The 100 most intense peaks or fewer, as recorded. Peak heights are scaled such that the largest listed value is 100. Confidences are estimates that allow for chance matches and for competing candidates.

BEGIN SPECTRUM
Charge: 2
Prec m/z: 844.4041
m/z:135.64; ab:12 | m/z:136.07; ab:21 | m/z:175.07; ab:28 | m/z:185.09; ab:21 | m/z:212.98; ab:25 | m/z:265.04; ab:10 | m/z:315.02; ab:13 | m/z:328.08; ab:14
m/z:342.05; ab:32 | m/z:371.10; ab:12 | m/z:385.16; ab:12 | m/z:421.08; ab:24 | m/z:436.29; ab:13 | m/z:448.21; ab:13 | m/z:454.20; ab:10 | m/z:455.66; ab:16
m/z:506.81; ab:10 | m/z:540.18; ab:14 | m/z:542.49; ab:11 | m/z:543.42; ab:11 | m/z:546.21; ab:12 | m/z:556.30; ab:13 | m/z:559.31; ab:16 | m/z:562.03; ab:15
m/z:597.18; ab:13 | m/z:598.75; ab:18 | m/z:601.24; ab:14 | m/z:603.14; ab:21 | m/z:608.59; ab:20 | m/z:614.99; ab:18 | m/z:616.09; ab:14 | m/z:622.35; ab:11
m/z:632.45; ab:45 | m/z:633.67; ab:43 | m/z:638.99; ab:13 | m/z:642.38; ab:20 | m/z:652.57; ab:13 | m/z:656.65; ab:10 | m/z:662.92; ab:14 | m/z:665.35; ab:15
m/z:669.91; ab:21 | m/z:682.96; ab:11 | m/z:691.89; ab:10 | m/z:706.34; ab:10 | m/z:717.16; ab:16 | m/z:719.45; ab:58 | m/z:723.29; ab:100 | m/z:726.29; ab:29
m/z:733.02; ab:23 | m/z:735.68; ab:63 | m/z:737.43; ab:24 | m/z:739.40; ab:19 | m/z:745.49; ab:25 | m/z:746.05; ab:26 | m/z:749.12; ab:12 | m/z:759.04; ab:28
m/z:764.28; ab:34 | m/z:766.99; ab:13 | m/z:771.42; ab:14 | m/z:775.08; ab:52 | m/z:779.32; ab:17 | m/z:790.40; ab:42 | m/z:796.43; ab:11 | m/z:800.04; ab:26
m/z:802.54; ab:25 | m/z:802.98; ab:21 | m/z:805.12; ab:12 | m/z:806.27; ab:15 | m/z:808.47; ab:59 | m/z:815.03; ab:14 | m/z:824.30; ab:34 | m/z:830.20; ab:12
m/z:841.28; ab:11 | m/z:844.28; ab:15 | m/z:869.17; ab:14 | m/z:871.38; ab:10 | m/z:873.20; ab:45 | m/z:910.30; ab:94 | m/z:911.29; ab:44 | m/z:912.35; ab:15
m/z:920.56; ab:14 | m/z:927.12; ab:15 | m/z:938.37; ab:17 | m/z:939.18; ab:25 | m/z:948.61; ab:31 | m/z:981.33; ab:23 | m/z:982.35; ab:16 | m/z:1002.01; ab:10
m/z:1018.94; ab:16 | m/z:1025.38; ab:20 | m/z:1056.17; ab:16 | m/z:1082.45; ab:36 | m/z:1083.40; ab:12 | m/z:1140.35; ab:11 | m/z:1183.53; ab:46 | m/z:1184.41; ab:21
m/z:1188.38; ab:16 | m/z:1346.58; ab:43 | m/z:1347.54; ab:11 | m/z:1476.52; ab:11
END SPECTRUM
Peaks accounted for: y1 (175.07) | y4 (540.18) | y7 (910.30) | y7++ (455.66) | y8 (981.33) | y9 (1082.45) | y10 (1183.53) | y11 (1346.58) | b2 (212.98) | b3 (342.05) | a2 (185.09) | imm(Y) (136.07) | y7 isotope (911.29) | y8 isotope (982.35) | y9 isotope (1083.40) | y10 isotope (1184.41) | y11 isotope (1347.54)
Peptide: IVEYTTAPLC(+57.02)SYDR
Match confidence: 0.99
Modifications: carbamidomethylation on C10
Chemical formula: C74H114N18O25S
Source protein: Glutamate--cysteine ligase, putative (Tery_0242, Q119U6)
Organism: Trichodesmium erythraeum

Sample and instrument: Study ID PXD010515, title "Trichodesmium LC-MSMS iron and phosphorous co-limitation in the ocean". Derived from Trichodesmium erythraeum IMS101. Proteins extracted, embedded in polyacrylamide tube gel, reduced, alkylated, trypsin digested, peptides extracted; label-free LC-MS/MS on Orbitrap Fusion. The proteins underwent trypsin digestion. Instrument for these spectra: Orbitrap Fusion. Fragment m/z values are accurate only to about 0.5.